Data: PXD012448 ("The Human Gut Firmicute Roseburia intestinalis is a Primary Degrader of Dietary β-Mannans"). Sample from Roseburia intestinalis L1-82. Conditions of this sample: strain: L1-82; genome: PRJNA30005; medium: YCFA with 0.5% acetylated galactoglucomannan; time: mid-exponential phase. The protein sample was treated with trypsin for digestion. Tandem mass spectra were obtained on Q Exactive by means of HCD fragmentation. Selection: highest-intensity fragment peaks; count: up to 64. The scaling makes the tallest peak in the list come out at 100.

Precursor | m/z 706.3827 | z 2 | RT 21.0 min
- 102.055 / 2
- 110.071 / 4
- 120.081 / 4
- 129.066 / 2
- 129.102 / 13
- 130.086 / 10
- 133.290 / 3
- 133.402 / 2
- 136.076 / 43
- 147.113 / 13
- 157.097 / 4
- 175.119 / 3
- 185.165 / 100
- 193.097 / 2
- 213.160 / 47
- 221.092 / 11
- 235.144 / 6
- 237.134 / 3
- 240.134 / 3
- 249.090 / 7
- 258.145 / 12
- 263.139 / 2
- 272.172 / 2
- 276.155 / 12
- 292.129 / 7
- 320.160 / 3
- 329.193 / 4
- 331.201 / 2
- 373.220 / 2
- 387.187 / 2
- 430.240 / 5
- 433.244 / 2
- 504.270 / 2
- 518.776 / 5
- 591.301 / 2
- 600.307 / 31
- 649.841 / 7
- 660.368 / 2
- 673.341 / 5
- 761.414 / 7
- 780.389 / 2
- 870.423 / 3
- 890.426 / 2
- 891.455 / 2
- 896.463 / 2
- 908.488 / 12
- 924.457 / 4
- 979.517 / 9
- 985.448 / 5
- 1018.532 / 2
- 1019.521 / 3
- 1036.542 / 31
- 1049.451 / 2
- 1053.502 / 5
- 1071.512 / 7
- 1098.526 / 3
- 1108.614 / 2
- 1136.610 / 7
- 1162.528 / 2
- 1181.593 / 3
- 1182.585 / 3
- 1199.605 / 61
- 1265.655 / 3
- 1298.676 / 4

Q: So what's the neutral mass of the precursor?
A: 1410.751 Da; that is (m/z − 1.00728) times 2.

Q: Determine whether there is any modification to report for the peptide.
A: The answer is no.

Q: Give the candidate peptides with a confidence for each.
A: IVYGAFTRVEEK - 0.99

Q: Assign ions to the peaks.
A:
185.165  a2
1199.605  y10
213.160  b2
136.076  imm Y
600.307  y10++
1036.542  y9
129.102  y1-H2O
147.113  y1
258.145  y2-H2O
276.155  y2
221.092  YG internal
130.086  y1-NH3
979.517  y8
761.414  y6
649.841  y11++
1136.610  b10
292.129  YGA internal
235.144  VY-CO internal
518.776  y9++
120.081  imm F
1298.676  y11
1182.585  y10-NH3
1265.655  b11
1181.593  y10-H2O
320.160  VYG internal
1019.521  y9-NH3
387.187  y3-H2O
591.301  y10-H2O++
129.066  GA internal
433.244  b4
102.055  imm E
504.270  y4
193.097  YG-CO internal
1108.614  a10
660.368  y5
263.139  VY internal
1018.532  y9-H2O

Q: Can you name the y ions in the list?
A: y1, y2, y4, y5, y6, y8, y9, y10 and y11.

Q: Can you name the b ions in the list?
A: b2, b4, b10 and b11.

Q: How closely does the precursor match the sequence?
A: Calculation gives m/z 706.3826, hence an error of +0.1 ppm.